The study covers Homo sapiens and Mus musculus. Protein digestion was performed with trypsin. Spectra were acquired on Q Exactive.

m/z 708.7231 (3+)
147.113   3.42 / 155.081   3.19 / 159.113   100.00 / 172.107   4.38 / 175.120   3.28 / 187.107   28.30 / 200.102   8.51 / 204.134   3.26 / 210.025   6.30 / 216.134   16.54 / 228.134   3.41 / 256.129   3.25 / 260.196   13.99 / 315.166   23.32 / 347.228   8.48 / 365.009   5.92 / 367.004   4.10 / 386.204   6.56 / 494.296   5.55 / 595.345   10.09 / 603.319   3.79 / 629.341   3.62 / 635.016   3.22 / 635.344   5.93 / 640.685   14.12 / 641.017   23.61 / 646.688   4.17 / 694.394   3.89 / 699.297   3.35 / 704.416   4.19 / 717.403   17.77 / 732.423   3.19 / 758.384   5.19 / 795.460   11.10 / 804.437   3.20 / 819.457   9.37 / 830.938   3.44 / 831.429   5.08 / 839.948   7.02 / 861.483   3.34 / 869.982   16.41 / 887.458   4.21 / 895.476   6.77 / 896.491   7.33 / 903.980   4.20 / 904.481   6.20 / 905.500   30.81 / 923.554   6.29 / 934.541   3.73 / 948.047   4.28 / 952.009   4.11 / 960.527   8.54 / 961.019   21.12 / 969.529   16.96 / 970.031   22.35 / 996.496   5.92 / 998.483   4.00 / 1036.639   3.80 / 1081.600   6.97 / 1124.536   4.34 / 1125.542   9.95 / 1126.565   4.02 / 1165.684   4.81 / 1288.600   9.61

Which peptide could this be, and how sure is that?
SVQATTENKELKTVTFSKL [0.99]

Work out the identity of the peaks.
159.113 → a2
905.500 → y16 2+
187.107 → b2
315.166 → b3
970.031 → y17 2+ isotope
961.019 → y17-NH3 2+
969.529 → y17 2+
216.134 → SK internal
869.982 → y15 2+
260.196 → y2
795.460 → y7
595.345 → y5
819.457 → y14 2+
960.527 → y17-H2O 2+
200.102 → QA internal
347.228 → y3
896.491 → y16-H2O 2+
386.204 → b4
923.554 → y8
494.296 → y4
1165.684 → y10
172.107 → QA-CO internal
704.416 → y12 2+
646.688 → y17 3+
1036.639 → y9
228.134 → VQ internal